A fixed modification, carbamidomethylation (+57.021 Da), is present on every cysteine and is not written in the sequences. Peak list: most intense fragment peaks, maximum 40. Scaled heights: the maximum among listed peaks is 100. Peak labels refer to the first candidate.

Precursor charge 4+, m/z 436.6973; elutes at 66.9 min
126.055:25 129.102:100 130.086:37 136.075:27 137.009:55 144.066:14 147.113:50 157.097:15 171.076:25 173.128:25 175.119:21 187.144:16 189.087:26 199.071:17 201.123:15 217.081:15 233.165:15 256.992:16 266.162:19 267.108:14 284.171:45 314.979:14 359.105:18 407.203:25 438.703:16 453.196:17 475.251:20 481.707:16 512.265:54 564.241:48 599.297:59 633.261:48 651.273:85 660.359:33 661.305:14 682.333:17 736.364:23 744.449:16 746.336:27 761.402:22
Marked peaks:
y1: 147.113
y2: 284.171
y4: 512.265
y5: 599.297
y6: 746.336
y8²⁺: 481.707
b2: 217.081
y1-H2O: 129.102
y1-NH3: 130.086
y2-H2O: 266.162
y6-CH4SO: 682.333
b2-H2O: 199.071
b5-H2O: 564.241
b6-H2O: 651.273
a2: 189.087
int. SI-CO: 173.128
int. SI: 201.123
int. HE: 267.108
Peptide matches:
  ESVHESIDTM(ox)SPMHK	confident, 99%
Formula: C71H114N20O27S2; Calculated monoisotopic mass: 1742.7604 Da; Share of listed intensity explained: 57%; Bond coverage: 7 of 14; Stretches of unproven order: E1-S2, V3-I7, D8-T9, P12-M13

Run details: The study covers Macaca mulatta and Rattus norvegicus. Sample conditions: material: dorsolateral prefrontal cortex; time: 15.5 years of age; age group: young; extract: heat-stable fraction, total lysate (unenriched). Digestion was done with trypsin. Spectra from Q Exactive.